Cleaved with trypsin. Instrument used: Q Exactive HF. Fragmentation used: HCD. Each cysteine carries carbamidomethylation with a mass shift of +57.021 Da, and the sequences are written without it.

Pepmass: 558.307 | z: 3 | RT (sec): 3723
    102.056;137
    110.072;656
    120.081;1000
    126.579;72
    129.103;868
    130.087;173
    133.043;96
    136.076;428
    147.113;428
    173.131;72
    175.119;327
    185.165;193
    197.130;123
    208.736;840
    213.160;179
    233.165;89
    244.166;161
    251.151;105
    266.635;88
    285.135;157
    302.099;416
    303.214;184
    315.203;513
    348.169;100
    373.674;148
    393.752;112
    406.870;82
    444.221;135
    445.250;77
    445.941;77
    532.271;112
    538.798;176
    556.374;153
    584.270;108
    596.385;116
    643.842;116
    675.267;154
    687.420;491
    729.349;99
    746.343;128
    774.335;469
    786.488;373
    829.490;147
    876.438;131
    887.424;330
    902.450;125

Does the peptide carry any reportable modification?
None.

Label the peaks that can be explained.
147.113 y1 +K | 315.203 y3 +PA | 556.374 y5 +LK | 687.420 y6 +M | 786.488 y7 +V | 393.752 y7²⁺ | 675.267 b5 | 774.335 b6 +V | 887.424 b7 +L | 444.221 b7²⁺ | 129.103 y1-H2O | 130.087 y1-NH3 | 746.343 a6 | 133.043 immonium C(cam)

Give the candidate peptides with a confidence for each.
RPTCCVLVMLKPAK
Reliability: 0.99
Also possible: none in contention

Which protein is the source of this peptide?
H/ACA ribonucleoprotein complex subunit 2-like protein (At5g08180, Q9LEY9), residues 113 to 126; it is shared, with other genes numbering 1.

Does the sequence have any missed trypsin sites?
The peptide contains none.